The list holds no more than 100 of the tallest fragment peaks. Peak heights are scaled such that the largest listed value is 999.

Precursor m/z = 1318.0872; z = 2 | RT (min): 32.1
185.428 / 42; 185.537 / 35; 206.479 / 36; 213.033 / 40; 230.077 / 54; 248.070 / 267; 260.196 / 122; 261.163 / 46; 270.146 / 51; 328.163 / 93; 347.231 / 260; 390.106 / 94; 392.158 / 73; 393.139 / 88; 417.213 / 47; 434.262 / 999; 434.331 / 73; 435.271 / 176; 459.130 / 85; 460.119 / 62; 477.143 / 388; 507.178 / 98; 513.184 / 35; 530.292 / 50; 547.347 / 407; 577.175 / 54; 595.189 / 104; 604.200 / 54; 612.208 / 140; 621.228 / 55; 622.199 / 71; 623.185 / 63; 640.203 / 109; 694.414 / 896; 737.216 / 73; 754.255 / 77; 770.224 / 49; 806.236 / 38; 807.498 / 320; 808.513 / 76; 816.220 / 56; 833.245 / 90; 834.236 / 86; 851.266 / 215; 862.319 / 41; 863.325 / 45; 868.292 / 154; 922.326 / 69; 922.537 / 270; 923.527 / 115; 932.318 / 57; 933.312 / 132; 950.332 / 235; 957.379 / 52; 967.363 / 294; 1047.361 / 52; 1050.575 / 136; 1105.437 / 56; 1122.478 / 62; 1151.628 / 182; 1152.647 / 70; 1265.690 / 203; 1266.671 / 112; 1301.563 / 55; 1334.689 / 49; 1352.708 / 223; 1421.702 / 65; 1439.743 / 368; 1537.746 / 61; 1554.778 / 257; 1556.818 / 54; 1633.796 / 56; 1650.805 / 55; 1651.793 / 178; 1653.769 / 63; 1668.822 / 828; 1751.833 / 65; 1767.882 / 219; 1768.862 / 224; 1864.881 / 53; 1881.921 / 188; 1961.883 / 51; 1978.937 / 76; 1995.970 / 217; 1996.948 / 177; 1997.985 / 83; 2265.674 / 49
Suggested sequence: SC(cam)NDYNNVNDSSNTQDIFISSLK
Estimated confidence: firm, 99%
Next best: none
Chemical formula: C108H167N31O44S | Error: +3.6 ppm | Explained intensity: 75% | Bonds covered: 19 of 22
Peaks accounted for: ND internal = 230.077 | b(2) = 248.070 | y(2) = 260.196 | IF internal = 261.163 | NNV internal = 328.163 | y(3) = 347.231 | C(cam)ND internal = 390.106 | YNN internal = 392.158 | NDY internal = 393.139 | y(4) = 434.262 | b(4)-18 = 459.130 | b(4)-17 = 460.119 | b(4) = 477.143 | y(5) = 547.347 | a(5) = 612.208 | b(5)-18 = 622.199 | b(5)-17 = 623.185 | b(5) = 640.203 | y(6) = 694.414 | b(6)-17 = 737.216 | b(6) = 754.255 | y(7) = 807.498 | b(7)-17 = 851.266 | b(7) = 868.292 | y(8) = 922.537 | b(8)-17 = 950.332 | b(8) = 967.363 | y(9) = 1050.575 | y(10) = 1151.628 | y(11) = 1265.690 | y(12)-18 = 1334.689 | y(12) = 1352.708 | y(13) = 1439.743 | y(14)-17 = 1537.746 | y(14) = 1554.778 | y(15)-18 = 1650.805 | y(15)-17 = 1651.793 | y(15) = 1668.822 | y(16) = 1767.882 | y(17)-17 = 1864.881 | y(17) = 1881.921 | y(18)-17 = 1978.937 | y(18) = 1995.970

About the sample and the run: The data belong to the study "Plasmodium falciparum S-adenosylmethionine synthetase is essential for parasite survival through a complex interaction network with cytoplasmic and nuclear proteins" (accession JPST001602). Sample details: organism: Plasmodium falciparum; strain: NF54; extract: streptavidin pull-down of biotinylated proteins; method: nanoLC-MS/MS Orbitrap Exploris 480 DDA positive mode. The protein sample was treated with trypsin for digestion. Dissociation method: HCD.